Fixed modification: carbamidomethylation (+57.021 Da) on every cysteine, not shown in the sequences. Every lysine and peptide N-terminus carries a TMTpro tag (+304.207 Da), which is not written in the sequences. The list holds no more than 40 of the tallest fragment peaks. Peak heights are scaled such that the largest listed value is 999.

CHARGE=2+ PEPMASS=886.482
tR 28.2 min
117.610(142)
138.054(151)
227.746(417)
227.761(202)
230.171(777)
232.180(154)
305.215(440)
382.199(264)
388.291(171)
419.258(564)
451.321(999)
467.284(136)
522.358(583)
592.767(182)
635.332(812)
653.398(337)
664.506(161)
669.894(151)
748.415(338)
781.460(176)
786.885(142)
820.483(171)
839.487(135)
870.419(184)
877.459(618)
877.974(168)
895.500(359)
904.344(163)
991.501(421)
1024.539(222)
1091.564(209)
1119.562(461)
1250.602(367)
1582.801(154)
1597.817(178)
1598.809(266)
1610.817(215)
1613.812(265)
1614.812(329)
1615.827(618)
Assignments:
305.215 intact tag
419.258 b1
451.321 y1
522.358 y2
635.332 b3
653.398 y3
748.415 b4
781.460 y4
877.459 b5
877.974 parent-NH3^2
895.500 y5
991.501 b6
1024.539 y6
1091.564 a7
1119.562 b7
1250.602 b8
Peptide call: NSELENQMAK
Probability correct: 99%
Chemical formula: C62[13C]14H128N16[15N]4O25S | Matched intensity: 55% | Bond coverage: 8 of 9 | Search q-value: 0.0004 | Protein: Probable E3 ubiquitin-protein ligase MID2 (MID2, Q9UJV3) | Residues: 254-263 | Organism: Homo sapiens | Neutral mass: 1770.949 Da | Residues whose order the peaks leave open: S2-E3

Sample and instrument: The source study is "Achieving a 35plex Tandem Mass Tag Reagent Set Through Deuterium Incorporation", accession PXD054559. The sample was taken from Homo sapiens. Recorded for this sample: material: cells. The digest was prepared with trypsin. Fragmentation mode: HCD.